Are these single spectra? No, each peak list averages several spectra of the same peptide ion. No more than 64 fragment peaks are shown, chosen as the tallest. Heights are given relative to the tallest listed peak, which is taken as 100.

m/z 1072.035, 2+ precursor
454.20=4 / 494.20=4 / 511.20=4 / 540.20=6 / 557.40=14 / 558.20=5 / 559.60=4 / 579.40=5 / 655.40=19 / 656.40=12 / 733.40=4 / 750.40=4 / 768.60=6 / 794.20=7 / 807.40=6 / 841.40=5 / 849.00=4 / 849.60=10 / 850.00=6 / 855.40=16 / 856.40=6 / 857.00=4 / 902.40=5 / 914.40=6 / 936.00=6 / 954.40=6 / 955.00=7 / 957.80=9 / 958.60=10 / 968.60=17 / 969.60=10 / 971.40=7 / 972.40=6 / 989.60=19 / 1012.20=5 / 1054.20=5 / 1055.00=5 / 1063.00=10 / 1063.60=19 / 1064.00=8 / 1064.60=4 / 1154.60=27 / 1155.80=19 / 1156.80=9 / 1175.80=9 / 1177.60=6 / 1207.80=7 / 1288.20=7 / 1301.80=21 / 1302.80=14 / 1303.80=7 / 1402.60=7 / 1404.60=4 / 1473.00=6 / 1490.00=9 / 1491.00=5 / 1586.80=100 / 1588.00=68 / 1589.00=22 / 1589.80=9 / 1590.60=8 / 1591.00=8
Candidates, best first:
1. IDLSQPSTFGELSIFETMK, 0.99
Calculated monoisotopic mass: 2142.0555 Da
Matched intensity: 55%
Order taken from the database: I1-Q5, S7-T8, G10-E11, F15-K19
Assigned peaks:
454.20=4 none / 494.20=4 none / 511.20=4 none / 540.20=6 none / 557.40=14 b5 / 558.20=5 none / 559.60=4 none / 579.40=5 none / 655.40=19 y5 / 656.40=12 none / 733.40=4 none / 750.40=4 y6-H2O / 768.60=6 y6 / 794.20=7 y14^2 / 807.40=6 none / 841.40=5 none / 849.00=4 none / 849.60=10 none / 850.00=6 none / 855.40=16 y7 / 856.40=6 y7 M+1 / 857.00=4 none / 902.40=5 none / 914.40=6 none / 936.00=6 none / 954.40=6 none / 955.00=7 none / 957.80=9 none / 958.60=10 none / 968.60=17 y8 / 969.60=10 y8 M+1 / 971.40=7 none / 972.40=6 none / 989.60=19 b9 / 1012.20=5 none / 1054.20=5 none / 1055.00=5 none / 1063.00=10 parent-H2O^2 / 1063.60=19 none / 1064.00=8 none / 1064.60=4 none / 1154.60=27 y10 / 1155.80=19 none / 1156.80=9 none / 1175.80=9 b11 / 1177.60=6 none / 1207.80=7 none / 1288.20=7 none / 1301.80=21 y11 / 1302.80=14 y11 M+1 / 1303.80=7 none / 1402.60=7 none / 1404.60=4 none / 1473.00=6 none / 1490.00=9 y13 / 1491.00=5 y13 M+1 / 1586.80=100 y14 / 1588.00=68 y14 M+1 / 1589.00=22 none / 1589.80=9 none / 1590.60=8 none / 1591.00=8 none

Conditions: Species of origin: Danio rerio. Fragmentation = CID. Fragment masses are of low resolution, good to about 0.5 m/z.